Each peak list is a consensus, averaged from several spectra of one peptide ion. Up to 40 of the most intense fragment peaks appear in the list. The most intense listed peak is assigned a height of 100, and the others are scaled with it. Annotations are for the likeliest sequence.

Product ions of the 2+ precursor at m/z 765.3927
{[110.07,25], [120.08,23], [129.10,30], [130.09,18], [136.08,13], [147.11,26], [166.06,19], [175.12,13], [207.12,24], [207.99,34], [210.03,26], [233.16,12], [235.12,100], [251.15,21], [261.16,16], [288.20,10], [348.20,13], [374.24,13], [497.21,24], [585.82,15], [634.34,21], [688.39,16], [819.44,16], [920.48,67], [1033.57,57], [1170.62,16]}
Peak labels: imm(H) 110.07 | imm(F) 120.08 | y1-H2O 129.10 | y1-NH3 130.09 | y1 147.11 | int PH-CO 207.12 | int PH 235.12 | int HL 251.15 | int PHL 348.20 | y4 374.24 | b4 497.21 | y11 2+ 585.82 | y12 2+ 634.34 | y7 688.39 | y8 819.44 | y9 920.48 | y10 1033.57 | y11 1170.62
Best match: DFPHLTMSINGGIK, 0.99
PTMs: none; Theoretical neutral mass: 1528.7708 Da; Matched intensity: 79%; Bonds covered: 8 of 13; Source protein: tRNA-dihydrouridine(20/20a) synthase (dusA, P32695); Position in protein: 217-230; Taxon: Escherichia coli

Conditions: This one is from Escherichia coli. The fragments were produced by HCD.